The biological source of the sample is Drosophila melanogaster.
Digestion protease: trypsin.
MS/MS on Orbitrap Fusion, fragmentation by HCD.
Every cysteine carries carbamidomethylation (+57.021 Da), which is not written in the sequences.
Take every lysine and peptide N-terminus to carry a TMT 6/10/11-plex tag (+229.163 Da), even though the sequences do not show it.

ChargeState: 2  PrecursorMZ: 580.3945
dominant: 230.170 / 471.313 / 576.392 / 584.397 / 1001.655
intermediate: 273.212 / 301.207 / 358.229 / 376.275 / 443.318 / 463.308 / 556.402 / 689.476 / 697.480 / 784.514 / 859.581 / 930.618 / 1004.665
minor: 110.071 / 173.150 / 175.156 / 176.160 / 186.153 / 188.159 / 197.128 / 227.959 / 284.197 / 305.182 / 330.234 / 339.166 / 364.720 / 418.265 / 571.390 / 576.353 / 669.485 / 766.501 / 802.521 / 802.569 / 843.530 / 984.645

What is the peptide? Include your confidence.
AGLILSK
ID confidence: 0.99
Other candidates: -

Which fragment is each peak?
230.170,tag ion
471.313,b3
584.397,b4
576.392,y3
463.308,y2
697.480,b5
358.229,b2
859.581,y6
689.476,y4
443.318,a3
376.275,y1
301.207,b1
273.212,a1
556.402,a4
784.514,b6
330.234,a2
669.485,a5
571.390,parent-H2O^2+
284.197,int. GLI
766.501,b6-H2O

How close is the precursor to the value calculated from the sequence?
theoretical_mz=580.3944; error=+0.2 ppm.

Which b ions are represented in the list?
b1, b2, b3, b4, b5 and b6.